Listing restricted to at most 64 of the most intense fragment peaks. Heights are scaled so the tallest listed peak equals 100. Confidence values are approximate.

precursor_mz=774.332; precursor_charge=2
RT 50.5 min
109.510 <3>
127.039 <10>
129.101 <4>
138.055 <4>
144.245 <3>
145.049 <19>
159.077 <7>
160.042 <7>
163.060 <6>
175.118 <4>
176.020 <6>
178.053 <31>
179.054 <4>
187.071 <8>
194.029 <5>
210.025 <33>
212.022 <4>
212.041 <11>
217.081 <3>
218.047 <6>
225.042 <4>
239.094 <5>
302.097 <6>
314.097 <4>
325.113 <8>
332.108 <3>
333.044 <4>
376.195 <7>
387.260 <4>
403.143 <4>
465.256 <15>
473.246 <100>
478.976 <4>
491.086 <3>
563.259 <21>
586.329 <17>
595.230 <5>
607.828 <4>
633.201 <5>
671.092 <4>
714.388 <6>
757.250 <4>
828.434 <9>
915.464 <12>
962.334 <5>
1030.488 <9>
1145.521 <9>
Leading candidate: DADTDDSNQLPGGSR, 0.99
Modified residues: none
Elemental formula: C59H94N20O29
Calculated mass: 1546.6496 Da
Bonds covered: 11 of 14
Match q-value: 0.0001
Species: Drosophila melanogaster
Order not fixed by the main ion series: D1-A2, G12-S14
Identified fragments: {"a2": 159.077, "y1": 175.118, "b2": 187.071, "int DT": 217.081, "b3": 302.097, "int DTD-18": 314.097, "int DTD": 332.108, "y4": 376.195, "b4": 403.143, "y5": 473.246, "y6": 586.329, "b6": 633.201, "y7": 714.388, "y8": 828.434, "y9": 915.464, "b9": 962.334, "y10": 1030.488, "y11": 1145.521}

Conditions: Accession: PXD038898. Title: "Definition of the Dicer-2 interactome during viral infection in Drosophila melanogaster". Taxon: Drosophila melanogaster. Whole flies lysed, anti-GFP immunoprecipitation (uMACS), methanol/ammonium acetate precipitation, reduction-alkylation, trypsin digestion; nanoLC C18 reversed-phase, Q Exactive Plus, positive mode DDA, HCD; spectral counting. Recorded for this sample: material: whole adult flies; extract: anti-GFP immunoprecipitate. Digestion protease: trypsin.